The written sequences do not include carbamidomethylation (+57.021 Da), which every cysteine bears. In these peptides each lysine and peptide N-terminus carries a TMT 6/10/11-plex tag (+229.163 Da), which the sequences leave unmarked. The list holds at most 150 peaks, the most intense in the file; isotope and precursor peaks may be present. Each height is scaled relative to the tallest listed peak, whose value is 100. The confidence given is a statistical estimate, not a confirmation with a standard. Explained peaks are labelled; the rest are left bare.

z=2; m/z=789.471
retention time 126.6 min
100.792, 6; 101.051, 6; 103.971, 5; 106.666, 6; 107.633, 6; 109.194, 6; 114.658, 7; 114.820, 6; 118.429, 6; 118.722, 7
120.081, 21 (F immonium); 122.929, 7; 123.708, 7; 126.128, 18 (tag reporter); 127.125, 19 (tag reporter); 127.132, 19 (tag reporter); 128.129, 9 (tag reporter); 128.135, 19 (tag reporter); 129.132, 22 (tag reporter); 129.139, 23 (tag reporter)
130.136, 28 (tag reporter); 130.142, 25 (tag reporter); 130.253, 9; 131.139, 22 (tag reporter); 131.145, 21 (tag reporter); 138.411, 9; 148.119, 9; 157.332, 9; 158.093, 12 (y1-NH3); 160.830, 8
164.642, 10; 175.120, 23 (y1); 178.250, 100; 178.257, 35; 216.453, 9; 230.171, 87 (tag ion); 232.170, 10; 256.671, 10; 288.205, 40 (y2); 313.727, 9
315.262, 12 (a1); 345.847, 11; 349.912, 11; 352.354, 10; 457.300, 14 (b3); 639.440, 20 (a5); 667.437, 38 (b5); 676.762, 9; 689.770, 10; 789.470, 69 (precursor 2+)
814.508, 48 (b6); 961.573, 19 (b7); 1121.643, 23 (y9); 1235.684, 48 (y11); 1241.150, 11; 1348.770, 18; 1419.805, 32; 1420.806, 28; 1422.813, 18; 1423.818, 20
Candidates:
1. LGGPLFFLSELR (99%)
Modifications: only the fixed ones | Formula: C73[13C]4H121N16[15N]O18 | Share of listed intensity explained: 59% | Taxon: Desulfitobacterium hafniense | Residues the ladder does not order: P4-L5, L8-E10

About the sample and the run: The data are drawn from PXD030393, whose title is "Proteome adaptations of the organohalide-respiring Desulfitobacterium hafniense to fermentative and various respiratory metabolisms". Organism(s): Desulfitobacterium hafniense DCB-2. Experimental condition: strain: DCB-2; material: cells; extract: OFF-Gel peptide fraction; fraction: 07. Protease: trypsin. The peptide ions were fragmented by HCD; the mass spectrometer was Orbitrap Fusion Lumos.